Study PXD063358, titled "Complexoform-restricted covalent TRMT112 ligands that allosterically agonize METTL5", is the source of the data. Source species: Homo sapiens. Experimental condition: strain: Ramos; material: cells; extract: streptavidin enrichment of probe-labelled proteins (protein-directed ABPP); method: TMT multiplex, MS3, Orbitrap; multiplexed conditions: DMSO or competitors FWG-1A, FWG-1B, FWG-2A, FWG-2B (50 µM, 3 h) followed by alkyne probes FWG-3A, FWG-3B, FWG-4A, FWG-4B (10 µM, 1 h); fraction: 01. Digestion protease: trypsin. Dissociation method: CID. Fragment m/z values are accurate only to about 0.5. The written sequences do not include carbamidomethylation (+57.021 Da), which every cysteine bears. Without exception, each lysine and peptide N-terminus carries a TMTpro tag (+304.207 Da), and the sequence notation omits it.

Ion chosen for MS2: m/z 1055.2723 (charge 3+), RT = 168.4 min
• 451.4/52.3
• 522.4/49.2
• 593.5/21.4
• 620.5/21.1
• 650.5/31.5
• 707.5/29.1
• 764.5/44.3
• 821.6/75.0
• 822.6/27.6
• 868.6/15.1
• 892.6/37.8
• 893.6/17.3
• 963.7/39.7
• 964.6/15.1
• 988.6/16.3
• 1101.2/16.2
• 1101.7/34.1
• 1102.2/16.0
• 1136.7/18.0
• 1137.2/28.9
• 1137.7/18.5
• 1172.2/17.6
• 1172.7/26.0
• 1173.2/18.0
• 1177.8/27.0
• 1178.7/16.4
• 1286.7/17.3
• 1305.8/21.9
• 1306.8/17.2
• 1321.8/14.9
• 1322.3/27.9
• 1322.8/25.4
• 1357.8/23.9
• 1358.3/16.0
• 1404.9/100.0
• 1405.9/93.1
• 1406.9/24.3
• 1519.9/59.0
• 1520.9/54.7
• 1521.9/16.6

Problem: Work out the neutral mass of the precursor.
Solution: Taking the proton mass 1.00728 off the m/z and then multiplying by 3 gives 3162.795 Da.

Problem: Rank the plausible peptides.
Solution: APFPLYALQVDPSTGLLIAAGGGGAAK [almost certain, 99%]

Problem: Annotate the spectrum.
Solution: 451.4 (y1) | 522.4 (y2) | 593.5 (y3) | 620.5 (b3) | 650.5 (y4) | 707.5 (y5) | 764.5 (y6) | 821.6 (y7) | 822.6 (y7 M+1) | 892.6 (y8) | 893.6 (y8 M+1) | 963.7 (y9) | 964.6 (y9 M+1) | 1101.2 (b18++) | 1136.7 (b19++) | 1172.2 (b20++) | 1177.8 (b8) | 1178.7 (b8 M+1) | 1305.8 (b9) | 1306.8 (b9 M+1) | 1321.8 (b25++) | 1404.9 (b10) | 1405.9 (b10 M+1) | 1519.9 (b11) | 1520.9 (b11 M+1)